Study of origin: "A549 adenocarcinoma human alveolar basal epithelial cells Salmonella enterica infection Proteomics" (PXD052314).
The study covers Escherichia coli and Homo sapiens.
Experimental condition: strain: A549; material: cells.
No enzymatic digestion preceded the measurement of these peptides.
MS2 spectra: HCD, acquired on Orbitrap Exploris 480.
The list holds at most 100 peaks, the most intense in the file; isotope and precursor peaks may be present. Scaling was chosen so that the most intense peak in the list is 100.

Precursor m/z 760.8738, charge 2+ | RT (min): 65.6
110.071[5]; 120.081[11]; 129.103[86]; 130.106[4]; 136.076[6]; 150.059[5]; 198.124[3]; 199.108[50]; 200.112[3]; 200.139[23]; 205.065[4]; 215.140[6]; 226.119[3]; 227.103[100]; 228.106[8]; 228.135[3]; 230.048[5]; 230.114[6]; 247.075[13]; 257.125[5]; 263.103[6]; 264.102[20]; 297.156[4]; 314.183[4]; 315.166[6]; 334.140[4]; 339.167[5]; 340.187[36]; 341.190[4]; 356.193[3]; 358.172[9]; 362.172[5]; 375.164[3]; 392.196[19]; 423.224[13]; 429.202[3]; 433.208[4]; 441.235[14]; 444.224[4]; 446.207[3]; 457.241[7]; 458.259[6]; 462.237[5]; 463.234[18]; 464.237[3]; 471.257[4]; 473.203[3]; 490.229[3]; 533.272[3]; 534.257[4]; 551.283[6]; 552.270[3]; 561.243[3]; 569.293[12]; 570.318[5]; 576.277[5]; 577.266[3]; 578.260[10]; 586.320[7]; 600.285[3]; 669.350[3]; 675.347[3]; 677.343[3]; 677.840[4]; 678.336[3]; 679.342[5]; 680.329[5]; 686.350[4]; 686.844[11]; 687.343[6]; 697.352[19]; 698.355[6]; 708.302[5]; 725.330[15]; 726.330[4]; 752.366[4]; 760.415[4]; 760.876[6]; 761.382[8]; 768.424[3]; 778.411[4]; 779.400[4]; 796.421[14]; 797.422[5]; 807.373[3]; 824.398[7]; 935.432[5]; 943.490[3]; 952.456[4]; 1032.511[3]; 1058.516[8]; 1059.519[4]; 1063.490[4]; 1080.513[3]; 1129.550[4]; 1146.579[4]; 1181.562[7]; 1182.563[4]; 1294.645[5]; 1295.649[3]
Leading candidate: PELTQQVFDAKNM [0.99]
Modifications: none
Chemical formula: C66H105N17O22S
Monoisotopic mass: 1519.7341 Da
Explained intensity: 75%
Backbone bonds with an ion: 11 of 12
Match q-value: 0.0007
Protein: Tubulin beta chain (TUBB, P07437)
Neutral mass: 1519.733 Da
Fragment matches:
immonium F	120.081
y1	150.059
a2	199.108
a2 13C	200.112
internal-AK	200.139
internal-LT	215.140
b2	227.103
b2 13C	228.106
internal-QV	228.135
internal-TQ	230.114
y2-NH3	247.075
internal-QQ	257.125
internal-FD	263.103
y2	264.102
internal-AKN	314.183
internal-DAK	315.166
internal-FDA	334.140
b3	340.187
b3 13C	341.190
internal-QQV	356.193
internal-TQQ	358.172
internal-VFD	362.172
y3	392.196
b4-H2O	423.224
internal-VFDA	433.208
b4	441.235
y4-NH3	446.207
internal-TQQV	457.241
internal-FDAK	462.237
y4	463.234
y4 13C	464.237
internal-LTQQ	471.257
internal-QVFD	490.229
b5-H2O	551.283
b5-NH3	552.270
b5	569.293
y5	578.260
b12-H2O^2	677.343
b12-NH3^2	677.840
b12-NH3^2 13C	678.336
b6-H2O	679.342
b6-NH3	680.329
b12^2	686.350
b6	697.352
b6 13C	698.355
y6-NH3	708.302
y6	725.330
y6 13C	726.330
precursor-NH3^2	752.366
precursor^2	760.876
precursor^2 13C	761.382
a7	768.424
b7-H2O	778.411
b7-NH3	779.400
b7	796.421
b7 13C	797.422
y7-NH3	807.373
y7	824.398
y8-NH3	935.432
b8	943.490
y8	952.456
b9	1058.516
b9 13C	1059.519
y9-NH3	1063.490
y9	1080.513
b10	1129.550
y10	1181.562
y10 13C	1182.563
y11	1294.645
y11 13C	1295.649